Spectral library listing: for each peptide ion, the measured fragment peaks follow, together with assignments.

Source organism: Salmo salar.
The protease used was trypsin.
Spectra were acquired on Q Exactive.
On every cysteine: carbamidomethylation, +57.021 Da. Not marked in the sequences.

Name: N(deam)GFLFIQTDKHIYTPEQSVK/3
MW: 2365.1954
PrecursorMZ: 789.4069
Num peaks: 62
159.09 140
178.05 243
201.12 298
210.03 700
231.12 130
233.16 414
249.16 140
257.09 999
261.16 384
275.10 354
292.13 425 a3
316.15 381
320.12 665 b3
331.14 77
333.21 85 y3
355.16 269 int PEQ
405.21 314 a4
408.23 63
411.22 92
422.14 328
429.24 108
433.21 226 b4
440.15 117
461.27 91 y4
473.23 64
515.32 87
523.26 85
535.24 88
552.28 112 a5
580.28 233 b5
596.32 72
597.23 81
601.31 70 y10 2+
605.28 92
638.33 79
665.36 96 y11 2+
670.35 75 y6-NH3
685.83 76
687.37 699 y6
697.34 88
706.36 91
723.37 120
756.88 113
783.44 97
828.92 208 y14-NH3 2+
835.07 71
852.44 231
859.45 87
894.48 394
944.55 238
951.47 609 y8
967.50 343 y16 2+
968.02 525
985.47 103
1031.59 810
1064.55 290 y9
1146.59 74
1201.66 422
1266.68 80
1284.62 121 b11-H2O
1302.54 101
1322.67 467
Chance of being right: 95%

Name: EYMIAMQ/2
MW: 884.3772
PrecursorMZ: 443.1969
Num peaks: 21
217.14 479
247.11 760
265.12 952 a2
278.12 500 y2
285.21 642
293.11 999 b2
361.20 142
364.15 353
399.27 147
406.14 958 b3-H2O
424.15 522 b3
450.17 95
462.17 123
491.23 249
506.31 167
519.23 157 b4-H2O
537.24 51 b4
561.83 101
570.84 115
684.44 46
797.53 35
Chance of being right: 95%

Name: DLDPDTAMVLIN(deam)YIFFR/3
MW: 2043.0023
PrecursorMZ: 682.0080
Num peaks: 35
175.12 184 y1
178.05 202
184.07 671
199.18 52
201.12 737 a2
210.03 303
212.04 379
229.12 218 b2
251.10 85
296.13 67
305.16 70 y2-NH3
314.13 265 int PDT
344.14 47 b3
391.21 67
428.15 435
440.21 82
452.23 57 y3-NH3
469.26 105 y3
482.19 54
500.19 65
516.21 177 int PDTAM
582.34 80 y4
615.28 102 int PDTAMV
631.24 65
728.31 174 b7
745.40 762 y5
825.52 81
843.40 191 y6-NH3
859.34 75
860.43 999 y6
958.43 71
973.52 422 y7
1086.60 99 y8
1089.65 62
1111.57 62
Chance of being right: 99%

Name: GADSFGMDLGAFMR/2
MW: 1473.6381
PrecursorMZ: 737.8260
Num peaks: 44
175.12 156 y1
203.07 127 int DS
207.11 133 int SF-CO
235.11 157 int SF
244.09 117 b3
257.09 104
306.16 72 y2
313.11 77 b4-H2O
331.12 92 b4
346.14 114
378.13 79
389.14 37
415.16 63
432.19 73
436.20 82 y3-NH3
453.23 111 y3
478.19 14 b5
517.20 15 b6-H2O
524.26 62 y4
545.24 15
564.26 17 y5-NH3
571.34 13
581.29 388 y5
644.37 35
677.35 16 y6-NH3
692.30 11
694.37 694 y6
758.41 92
808.42 29
809.40 410 y7
871.49 47
922.47 46
940.43 206 y8
979.45 14 y9-H2O
980.44 35 y9-NH3
986.53 107
997.46 999 y9
1099.61 38
1127.57 11
1144.52 276 y10
1214.62 45
1231.56 85 y11
1346.58 18 y12
1347.58 36
Chance of being right: 99%